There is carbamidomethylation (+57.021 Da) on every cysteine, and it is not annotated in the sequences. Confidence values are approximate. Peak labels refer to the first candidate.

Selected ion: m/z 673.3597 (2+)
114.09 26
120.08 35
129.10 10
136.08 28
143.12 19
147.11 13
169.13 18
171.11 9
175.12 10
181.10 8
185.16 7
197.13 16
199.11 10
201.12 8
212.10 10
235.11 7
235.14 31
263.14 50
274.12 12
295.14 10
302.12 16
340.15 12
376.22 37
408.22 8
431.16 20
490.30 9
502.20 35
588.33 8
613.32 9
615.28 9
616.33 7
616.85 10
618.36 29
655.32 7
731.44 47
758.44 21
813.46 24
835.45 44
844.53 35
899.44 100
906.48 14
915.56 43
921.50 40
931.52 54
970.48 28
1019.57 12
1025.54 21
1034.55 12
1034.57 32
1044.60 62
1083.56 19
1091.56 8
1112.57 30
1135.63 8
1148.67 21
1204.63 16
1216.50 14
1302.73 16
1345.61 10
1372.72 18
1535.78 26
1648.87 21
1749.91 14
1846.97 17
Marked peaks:
114.09 a1
175.12 y1
274.12 a2
302.12 b2
431.16 b3
490.30 y4
502.20 b4
615.28 b5
618.36 y5
731.44 y6
844.53 y7
915.56 y8
1044.60 y9
1204.63 y10
Interpretation: (+42.01)-VCEALLQITTR [85%]
Elemental formula: C57H100N16O19S
Calculated monoisotopic mass: 1344.7071 Da
Mass error: -1.7 ppm
Intensity explained: 27%
Backbone bonds with an ion: 8 of 10
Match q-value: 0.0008
Neutral mass: 1344.705 Da

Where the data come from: The sample was prepared from Nicotiana benthamiana. Sample conditions: material: leaf nuclear fractions and isolated Cajal bodies; extract: fluorescence-activated sorted nuclei and particles, crosslink reversed; method: label-free, Orbitrap Exploris 480, top20 HCD; pooled peak list. The peptides come from proteins digested with trypsin. The software merged each recognised isotope cluster into one peak at charge 1.